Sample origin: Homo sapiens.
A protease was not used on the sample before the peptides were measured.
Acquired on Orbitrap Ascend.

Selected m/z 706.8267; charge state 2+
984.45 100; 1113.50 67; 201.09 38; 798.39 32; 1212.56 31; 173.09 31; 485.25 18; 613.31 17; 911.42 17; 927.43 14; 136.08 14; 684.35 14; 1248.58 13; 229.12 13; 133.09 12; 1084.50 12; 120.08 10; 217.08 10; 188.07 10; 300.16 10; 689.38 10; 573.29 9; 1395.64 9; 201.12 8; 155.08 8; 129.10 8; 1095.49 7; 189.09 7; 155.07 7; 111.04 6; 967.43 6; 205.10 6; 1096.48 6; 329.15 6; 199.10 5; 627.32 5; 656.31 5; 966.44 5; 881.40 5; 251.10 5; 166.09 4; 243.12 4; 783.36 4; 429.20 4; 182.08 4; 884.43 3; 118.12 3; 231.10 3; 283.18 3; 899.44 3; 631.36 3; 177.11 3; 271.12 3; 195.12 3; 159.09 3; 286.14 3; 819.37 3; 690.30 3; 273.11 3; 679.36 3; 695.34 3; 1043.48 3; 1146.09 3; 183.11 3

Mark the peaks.
y1 = 166.09, y2 = 329.15, y3 = 485.25, y4 = 613.31, y5 = 684.35, y6 = 798.39, y7 = 927.43, y8 = 984.45, y9 = 1113.50, y10 = 1212.56, b2 = 201.09, b3 = 300.16, b4 = 429.20, b10 = 1084.50, y8-H2O = 966.44, y8-NH3 = 967.43, y9-H2O = 1095.49, y9-NH3 = 1096.48, a2 = 173.09, internal-EV-CO = 201.12, internal-EV = 229.12, internal-VEG = 286.14, imm. F = 120.08, imm. Y = 136.08

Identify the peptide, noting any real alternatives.
AEVEGENAQRYF (secure)

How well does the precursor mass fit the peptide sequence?
m/z calculated: 706.8257. Resulting error: +1.4 ppm.

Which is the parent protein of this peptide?
Ras GTPase-activating-like protein IQGAP3 (IQGAP3, Q86VI3), residues 474 to 485.

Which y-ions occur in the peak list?
y1, y2, y3, y4, y5, y6, y7, y8, y9 and y10.